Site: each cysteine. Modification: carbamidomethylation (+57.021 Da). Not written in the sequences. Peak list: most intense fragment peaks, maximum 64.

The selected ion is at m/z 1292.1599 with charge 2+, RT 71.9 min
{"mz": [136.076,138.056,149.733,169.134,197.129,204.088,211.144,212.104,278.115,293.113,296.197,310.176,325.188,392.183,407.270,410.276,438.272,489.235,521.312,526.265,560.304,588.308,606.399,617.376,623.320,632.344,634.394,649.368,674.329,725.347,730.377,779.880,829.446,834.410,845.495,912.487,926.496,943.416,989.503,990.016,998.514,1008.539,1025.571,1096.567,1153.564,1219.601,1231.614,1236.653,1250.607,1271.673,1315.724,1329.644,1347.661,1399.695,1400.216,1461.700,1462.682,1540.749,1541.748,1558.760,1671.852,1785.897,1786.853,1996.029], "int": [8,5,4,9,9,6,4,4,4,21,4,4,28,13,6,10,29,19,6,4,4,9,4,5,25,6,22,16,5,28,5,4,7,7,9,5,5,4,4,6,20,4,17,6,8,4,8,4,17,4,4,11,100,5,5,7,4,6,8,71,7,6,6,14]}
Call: YEVPVPLNLPNPPPLW[Dioxidation]GEQTYK (prob. 90%)
Bond coverage: 14 of 21
From protein: Sucrase-isomaltase, intestinal (si, A0AC58HWA7)
Protein positions: 1021-1042
Organism: Danio rerio
Neutral mass: 2582.305 Da
Residues the ladder does not order: Y1-E2, P6-L7, P14-L15, G17-T20, Y21-K22
Peak annotations: 310.18 y_2; 725.35 y_6; 943.42 y_7; 1153.56 y_9; 1250.61 y_10; 1347.66 y_11; 674.33 y_11++; 1461.70 y_12; 1558.76 y_13; 779.88 y_13++; 1671.85 y_14; 1785.90 y_15; 1996.03 y_17; 998.51 y_17++; 1096.57 y_19++; 293.11 b_2; 392.18 b_3; 489.24 b_4; 588.31 b_5; 912.49 b_8; 1025.57 b_9; 1236.65 b_11; 1329.64 y_11-H2O; 1540.75 y_13-H2O; 1541.75 y_13-NH3; 989.50 y_17-H2O++; 990.02 y_17-NH3++; 1008.54 b_9-NH3; 1315.72 b_12-H2O; 169.13 int(VP-CO); 197.13 int(VP); 211.14 int(PL); 212.10 int(PN); 296.20 int(VPV); 325.19 int(PLN); 438.27 int(PLNL); 521.31 int(PVPLN); 526.27 int(PPLW[Dioxidation]); 623.32 int(PPPLW[Dioxidation]); 634.39 int(PVPLNL); 649.37 int(PLNLPN); 136.08 Y immonium

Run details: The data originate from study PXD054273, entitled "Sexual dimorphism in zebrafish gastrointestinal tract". Origin (species): Danio rerio. Protein cleavage by trypsin. Mass spectrometer: Q Exactive HF. Fragmentation method: HCD.